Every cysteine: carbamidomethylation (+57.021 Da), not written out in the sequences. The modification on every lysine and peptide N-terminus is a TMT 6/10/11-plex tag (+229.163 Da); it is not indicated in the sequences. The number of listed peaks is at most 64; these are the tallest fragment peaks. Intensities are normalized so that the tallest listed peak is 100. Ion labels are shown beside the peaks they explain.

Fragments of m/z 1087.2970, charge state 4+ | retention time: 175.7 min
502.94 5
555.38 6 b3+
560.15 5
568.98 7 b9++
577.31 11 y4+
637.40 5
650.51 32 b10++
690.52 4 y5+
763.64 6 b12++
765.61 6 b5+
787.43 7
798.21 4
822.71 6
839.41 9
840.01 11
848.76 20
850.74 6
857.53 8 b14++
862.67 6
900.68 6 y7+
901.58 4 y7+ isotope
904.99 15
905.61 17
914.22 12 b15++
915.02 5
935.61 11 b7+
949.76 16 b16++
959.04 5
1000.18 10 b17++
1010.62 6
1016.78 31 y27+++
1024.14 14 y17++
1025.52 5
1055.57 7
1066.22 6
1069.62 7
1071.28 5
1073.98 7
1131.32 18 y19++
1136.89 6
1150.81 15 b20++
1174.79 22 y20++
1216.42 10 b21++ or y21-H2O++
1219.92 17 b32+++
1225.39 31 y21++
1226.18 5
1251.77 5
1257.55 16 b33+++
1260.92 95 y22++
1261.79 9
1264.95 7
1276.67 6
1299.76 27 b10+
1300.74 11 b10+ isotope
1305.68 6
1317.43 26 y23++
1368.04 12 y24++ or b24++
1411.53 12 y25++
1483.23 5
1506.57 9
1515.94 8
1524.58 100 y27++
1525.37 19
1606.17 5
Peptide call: HSTPIGISNYPESTIATSDVMSESMVETHDPILGSGK
Estimated probability: 99%
Modified residues: only the fixed ones | Elemental formula: C181[13C]8H303N45[15N]2O65S2 | Monoisotopic mass: 4345.1500 Da | Cleavages seen: 15 of 36 | Taxon: Homo sapiens | Neutral mass: 4345.159 Da

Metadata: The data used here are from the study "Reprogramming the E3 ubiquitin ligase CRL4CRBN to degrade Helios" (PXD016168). The sample analysed here came from Homo sapiens. Recorded for this sample: run type: fraction series; strain: Jurkat; material: cells; health: T-cell acute lymphoblastic leukemia cell line; time: 4 hours; tmt channels: vehicle (DMSO) x3, ALV1 1 µM, ALV2 1 µM; fraction: 14. The protease used was trypsin. Tandem mass spectra were obtained on Orbitrap Fusion Lumos by means of CID fragmentation. Expect fragment mass errors of up to 0.5 m/z.